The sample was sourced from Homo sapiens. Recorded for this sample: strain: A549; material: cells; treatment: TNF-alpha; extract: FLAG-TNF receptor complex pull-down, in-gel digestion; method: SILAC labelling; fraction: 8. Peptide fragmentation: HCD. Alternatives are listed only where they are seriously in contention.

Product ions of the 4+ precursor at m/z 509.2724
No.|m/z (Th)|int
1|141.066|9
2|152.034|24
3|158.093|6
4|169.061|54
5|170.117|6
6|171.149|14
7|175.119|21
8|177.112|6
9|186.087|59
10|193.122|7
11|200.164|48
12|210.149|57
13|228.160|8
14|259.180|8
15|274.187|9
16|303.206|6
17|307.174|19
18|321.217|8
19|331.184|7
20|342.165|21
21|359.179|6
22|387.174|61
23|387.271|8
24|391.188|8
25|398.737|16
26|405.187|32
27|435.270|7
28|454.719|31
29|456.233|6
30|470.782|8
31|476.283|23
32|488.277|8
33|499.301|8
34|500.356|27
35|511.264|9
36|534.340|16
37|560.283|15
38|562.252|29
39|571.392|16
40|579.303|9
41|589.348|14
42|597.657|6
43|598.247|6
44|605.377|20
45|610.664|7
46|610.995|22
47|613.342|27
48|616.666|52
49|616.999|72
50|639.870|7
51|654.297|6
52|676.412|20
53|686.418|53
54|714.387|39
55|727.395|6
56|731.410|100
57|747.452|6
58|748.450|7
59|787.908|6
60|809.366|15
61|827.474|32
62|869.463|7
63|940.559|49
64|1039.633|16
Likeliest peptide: [+42.0106]-KGQGC[+57.0215]PSTHVLLTHTISR
Confidence: 0.90
Modified residues: acetylation on the N-terminus and carbamidomethylation on C5; Elemental formula: C86H144N28O27S; Calculated mass: 2033.0476 Da; Share of listed intensity explained: 26%; Backbone bonds with an ion: 8 of 17; Stretches of unproven order: K1-C5, P6-H9, T15-S17
Identified fragments:
175.119,y1
476.283,y4
613.342,y5
307.174,y5^2+
714.387,y6
827.474,y7
940.559,y8
470.782,y8^2+
1039.633,y9
731.410,y13^2+
158.093,y1-NH3